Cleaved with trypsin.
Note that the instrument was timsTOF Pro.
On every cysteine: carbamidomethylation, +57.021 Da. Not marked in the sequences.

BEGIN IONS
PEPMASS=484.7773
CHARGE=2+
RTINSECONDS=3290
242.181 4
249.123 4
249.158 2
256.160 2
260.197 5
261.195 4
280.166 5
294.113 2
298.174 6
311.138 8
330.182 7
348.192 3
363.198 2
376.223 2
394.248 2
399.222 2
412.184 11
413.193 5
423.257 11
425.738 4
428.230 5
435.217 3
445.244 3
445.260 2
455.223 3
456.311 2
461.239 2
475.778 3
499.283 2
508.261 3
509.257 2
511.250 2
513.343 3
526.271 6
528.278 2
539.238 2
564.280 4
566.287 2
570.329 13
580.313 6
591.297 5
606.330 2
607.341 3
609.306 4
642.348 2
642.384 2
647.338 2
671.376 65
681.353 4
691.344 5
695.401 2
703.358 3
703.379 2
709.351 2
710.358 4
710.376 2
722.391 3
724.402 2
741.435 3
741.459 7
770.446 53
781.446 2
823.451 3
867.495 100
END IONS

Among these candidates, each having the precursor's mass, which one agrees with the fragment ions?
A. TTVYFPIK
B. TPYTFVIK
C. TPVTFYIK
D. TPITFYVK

Candidate C. Series b and y, matched ions: 3 for A, 4 for B, 9 for C and 2 for D.

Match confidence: confident, 99%
Peak identities: 260.197 (y2), 423.257 (y3), 570.329 (y4), 671.376 (y5), 770.446 (y6), 867.495 (y7), 298.174 (b3), 399.222 (b4), 709.351 (b6), 425.738 (y7-NH3(2+)), 280.166 (b3-H2O), 528.278 (b5-H2O), 691.344 (b6-H2O), 475.778 (prec-H2O(2+)), 249.123 (TF internal), 311.138 (FY internal), 330.182 (VTF-H2O internal), 348.192 (VTF internal), 412.184 (TFY internal), 445.244 (PVTF internal)